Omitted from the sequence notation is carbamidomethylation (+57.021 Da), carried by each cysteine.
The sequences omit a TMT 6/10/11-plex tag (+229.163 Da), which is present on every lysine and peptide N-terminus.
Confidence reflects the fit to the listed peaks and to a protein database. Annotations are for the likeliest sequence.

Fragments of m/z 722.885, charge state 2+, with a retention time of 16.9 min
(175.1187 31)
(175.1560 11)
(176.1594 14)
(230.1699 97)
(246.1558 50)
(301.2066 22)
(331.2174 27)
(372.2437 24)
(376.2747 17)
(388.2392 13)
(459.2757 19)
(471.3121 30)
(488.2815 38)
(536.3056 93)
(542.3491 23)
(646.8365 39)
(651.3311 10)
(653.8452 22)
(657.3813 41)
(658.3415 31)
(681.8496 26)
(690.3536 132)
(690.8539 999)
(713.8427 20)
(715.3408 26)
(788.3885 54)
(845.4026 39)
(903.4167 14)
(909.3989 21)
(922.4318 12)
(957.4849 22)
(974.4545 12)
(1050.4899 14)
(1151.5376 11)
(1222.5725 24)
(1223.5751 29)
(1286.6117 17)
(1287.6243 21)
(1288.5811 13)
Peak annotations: 175.1187 y1 | 230.1699 intact tag | 246.1558 y2 | 301.2066 b1 | 372.2437 b2 | 471.3121 b3 | 488.2815 y4 | 542.3491 b4 | 657.3813 b5 | 788.3885 y7 | 903.4167 y8 | 957.4849 b8 | 974.4545 y9
Peptide: AAVAN(+0.98)GQDIEAR
Certainty: very strong
Modifications: deamidation on N5 | Molecular formula: C57[13C]4H102N17[15N]O22 | Monoisotopic mass: 1443.7521 Da | Cleavages seen: 8 of 11 | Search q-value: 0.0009 | Taxon: Oceanidesulfovibrio marinus | Precursor neutral mass: 1443.755 Da

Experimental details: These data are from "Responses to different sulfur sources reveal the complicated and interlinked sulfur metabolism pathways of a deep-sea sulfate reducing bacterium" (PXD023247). The sample was prepared from Oceanidesulfovibrio marinus. Sample details: run type: fraction series; strain: CS1; material: cells. The proteins were cleaved with trypsin. Spectra were acquired by HCD fragmentation; the instrument was Q Exactive Plus.